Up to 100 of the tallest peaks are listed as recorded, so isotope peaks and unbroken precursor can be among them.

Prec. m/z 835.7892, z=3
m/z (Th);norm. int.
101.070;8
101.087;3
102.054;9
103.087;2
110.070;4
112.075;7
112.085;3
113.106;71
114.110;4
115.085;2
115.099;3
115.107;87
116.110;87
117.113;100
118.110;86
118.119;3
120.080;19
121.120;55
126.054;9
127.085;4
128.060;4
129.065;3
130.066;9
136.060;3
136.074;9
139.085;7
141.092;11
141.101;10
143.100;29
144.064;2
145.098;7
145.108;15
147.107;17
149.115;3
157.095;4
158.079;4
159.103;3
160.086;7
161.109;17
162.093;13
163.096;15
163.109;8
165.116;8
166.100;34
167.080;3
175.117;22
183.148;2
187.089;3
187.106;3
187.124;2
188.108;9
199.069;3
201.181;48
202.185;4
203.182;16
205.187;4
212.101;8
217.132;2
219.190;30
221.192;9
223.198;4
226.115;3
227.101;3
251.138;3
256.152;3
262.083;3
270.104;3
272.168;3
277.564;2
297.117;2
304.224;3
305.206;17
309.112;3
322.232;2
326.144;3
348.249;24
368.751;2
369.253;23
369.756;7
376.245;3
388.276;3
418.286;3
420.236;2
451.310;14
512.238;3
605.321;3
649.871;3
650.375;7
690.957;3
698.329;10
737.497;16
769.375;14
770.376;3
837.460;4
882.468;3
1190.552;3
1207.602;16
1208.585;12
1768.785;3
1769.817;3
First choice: [+304.2054]-K[+304.2054]PFSTEPNNLASVSSYR (0.90)
Elemental formula: C97[13C]14H177N29[15N]2O34
Calculated mass: 2504.3485 Da
Intensity explained: 52%
Bond coverage: 7 of 16
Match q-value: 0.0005
Measured neutral mass: 2504.346 Da
Residues whose order the peaks leave open: P2-E6, P7-N9, S12-V13, S14-Y16
Labelled peaks:
175.12: y1
512.24: y4
698.33: y6
769.38: y7
882.47: y8
1207.60: y11
737.50: b1
369.25: b1++
649.87: b6++
1190.55: y11-NH3
102.05: imm. E
112.09: imm. R-NH3
136.07: imm. Y
113.11: tag reporter
114.11: tag reporter
115.11: tag reporter
116.11: tag reporter
117.11: tag reporter
118.11: tag reporter
118.12: tag reporter
121.12: tag reporter
369.76: b1++ iso1
770.38: y7 iso1

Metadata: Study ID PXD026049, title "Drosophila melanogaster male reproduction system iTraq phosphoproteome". The origin of the sample is Drosophila melanogaster. Sample conditions: material: male reproductive system (testis, accessory gland, ejaculatory duct, ejaculatory bulb); extract: TiO2 phosphopeptide enrichment; mixed conditions: Wolbachia wMel-infected and uninfected males, 3 replicates each. For digestion, trypsin was used. The instrument was Q Exactive HF, and the fragmentation method was HCD.